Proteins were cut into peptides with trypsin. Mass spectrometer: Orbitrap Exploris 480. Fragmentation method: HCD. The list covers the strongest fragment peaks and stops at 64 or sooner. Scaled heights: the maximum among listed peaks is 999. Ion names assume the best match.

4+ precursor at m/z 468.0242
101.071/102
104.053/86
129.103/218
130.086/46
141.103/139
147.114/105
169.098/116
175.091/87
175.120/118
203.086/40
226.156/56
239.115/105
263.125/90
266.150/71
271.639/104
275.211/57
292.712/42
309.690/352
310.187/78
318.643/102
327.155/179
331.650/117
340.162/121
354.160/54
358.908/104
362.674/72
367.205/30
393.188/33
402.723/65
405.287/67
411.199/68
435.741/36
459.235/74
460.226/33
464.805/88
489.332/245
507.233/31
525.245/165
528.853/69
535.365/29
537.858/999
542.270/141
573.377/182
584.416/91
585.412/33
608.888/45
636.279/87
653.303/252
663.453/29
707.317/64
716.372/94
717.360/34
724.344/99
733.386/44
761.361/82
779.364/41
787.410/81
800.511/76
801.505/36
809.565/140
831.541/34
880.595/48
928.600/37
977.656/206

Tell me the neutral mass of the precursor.
Taking the proton mass 1.00728 off the m/z and then multiplying by 4 gives 1868.068 Da.

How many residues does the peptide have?
18 residues in total.

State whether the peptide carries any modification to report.
Modifications to report: none.

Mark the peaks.
y1 +K at 147.114; y2 +K at 275.211; y5 +PIV at 584.416; y5^2+ at 292.712; y7 +PK at 809.565; y7^2+ at 405.287; y8 +A at 880.595; y9 +P at 977.656; y9^2+ at 489.332; y10^2+ +P at 537.858; y10^3+ at 358.908; y11^2+ +A at 573.377; b2 +TH at 239.115; b3 +T at 340.162; b4 +A at 411.199; b5 +N at 525.245; b5^2+ at 263.125; b6 +Q at 653.303; b6^2+ at 327.155; b7 +A at 724.344; b7^2+ at 362.674; y1-18 at 129.103; y1-17 at 130.086; b4-18 at 393.188; b5-18 at 507.233; b6-17 at 636.279; b6-17^2+ at 318.643; b7-17 at 707.317; b7-17^2+ at 354.160; int. AP-28 at 141.103; int. AP at 169.098; int. PK at 226.156; int. APP at 266.150; int. PKPIV at 535.365; Imm-Q at 101.071

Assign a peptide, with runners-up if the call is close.
THTANQAAPPAPKPIVKK - 0.99